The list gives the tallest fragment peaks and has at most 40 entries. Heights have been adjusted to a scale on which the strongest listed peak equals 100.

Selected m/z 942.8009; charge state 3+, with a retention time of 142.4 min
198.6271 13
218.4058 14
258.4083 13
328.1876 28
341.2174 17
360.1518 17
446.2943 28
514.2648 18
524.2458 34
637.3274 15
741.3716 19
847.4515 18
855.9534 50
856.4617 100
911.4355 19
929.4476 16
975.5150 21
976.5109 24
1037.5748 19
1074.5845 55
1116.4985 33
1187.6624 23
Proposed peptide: VLDWPFDDGAPPSNQIVDDWLSLVK, high
Modified residues: none
Theoretical neutral mass: 2825.3912 Da
Precursor mass error: -3.7 ppm
Backbone bonds with an ion: 7 of 24
Neutral mass: 2825.381 Da
Order not shown by the fragments: V1-D3, P5-A10, P11-Q15, D18-L21, S22-K25
Fragment matches: 328.1876 [b3], 341.2174 [internal QIV], 360.1518 [internal PFD], 446.2943 [y4], 514.2648 [b4], 524.2458 [internal PPSNQ], 637.3274 [internal PPSNQI], 847.4515 [y15-NH3++], 855.9534 [y15++], 856.4617 [y15++ isotope], 975.5150 [y8], 976.5109 [y8 isotope], 1074.5845 [y9], 1116.4985 [b10], 1187.6624 [y10]

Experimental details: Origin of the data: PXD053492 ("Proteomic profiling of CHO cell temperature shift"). The sample is from Cricetulus griseus. Sample details: strain: CHO-K1 (monoclonal antibody producing); material: cells; medium: SFM-II; treatment: temperature shift to 31 °C. Peptides were generated by digestion with trypsin. MS2 spectra: HCD, acquired on Orbitrap Eclipse.